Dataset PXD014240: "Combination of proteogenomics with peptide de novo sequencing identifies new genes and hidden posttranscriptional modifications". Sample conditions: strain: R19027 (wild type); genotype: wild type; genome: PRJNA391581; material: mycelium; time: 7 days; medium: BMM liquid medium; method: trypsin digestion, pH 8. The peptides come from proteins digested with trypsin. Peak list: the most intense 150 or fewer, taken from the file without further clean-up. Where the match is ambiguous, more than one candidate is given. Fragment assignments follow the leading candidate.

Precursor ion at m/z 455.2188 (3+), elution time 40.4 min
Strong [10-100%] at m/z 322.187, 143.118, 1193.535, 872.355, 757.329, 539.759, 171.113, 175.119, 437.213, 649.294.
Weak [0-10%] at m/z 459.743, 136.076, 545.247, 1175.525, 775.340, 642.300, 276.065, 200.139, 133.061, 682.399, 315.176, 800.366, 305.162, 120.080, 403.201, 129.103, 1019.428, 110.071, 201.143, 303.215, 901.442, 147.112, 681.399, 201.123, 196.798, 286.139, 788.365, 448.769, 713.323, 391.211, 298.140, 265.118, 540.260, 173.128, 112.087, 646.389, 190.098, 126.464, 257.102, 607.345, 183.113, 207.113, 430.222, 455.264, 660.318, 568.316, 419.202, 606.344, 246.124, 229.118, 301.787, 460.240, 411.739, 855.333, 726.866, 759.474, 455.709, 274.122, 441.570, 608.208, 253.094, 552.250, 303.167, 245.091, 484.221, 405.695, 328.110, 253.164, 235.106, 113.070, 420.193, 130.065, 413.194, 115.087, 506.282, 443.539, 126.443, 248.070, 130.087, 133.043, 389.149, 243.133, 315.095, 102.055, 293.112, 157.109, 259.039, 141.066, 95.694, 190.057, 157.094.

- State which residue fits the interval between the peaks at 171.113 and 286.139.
  The distance between the peaks is 115.026, which fits the residue mass of aspartate (D), 115.027.

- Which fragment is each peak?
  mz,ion
175.119,y(1)
322.187,y(2)
437.213,y(3)
649.294,y(5)
403.201,y(6)(2+)
459.743,y(7)(2+)
539.759,y(8)(2+)
1193.535,y(9)
171.113,b(2)
286.139,b(3)
157.109,y(1)-H2O
305.162,y(2)-NH3
419.202,y(3)-H2O
788.365,y(6)-NH3
1175.525,y(9)-H2O
143.118,a(2)
201.123,internal LD-CO
229.118,internal LD
248.070,internal DC(cam)-CO
274.122,internal C(cam)L
276.065,internal DC(cam)
389.149,internal LDC(cam)
430.222,internal C(cam)LR
545.247,internal DC(cam)LR
112.087,R-NH3 immonium
120.080,F immonium
133.043,C(cam) immonium
460.240,y(7)(2+) M+1
540.260,y(8)(2+) M+1

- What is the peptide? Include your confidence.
  GLDC(cam)LRPDN(deam)FR
Certainty: very high, 99%
Also possible: nothing close

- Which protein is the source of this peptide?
  Uncharacterized protein (SMACR_12071, A0A8S8ZY69), residues 648 to 658.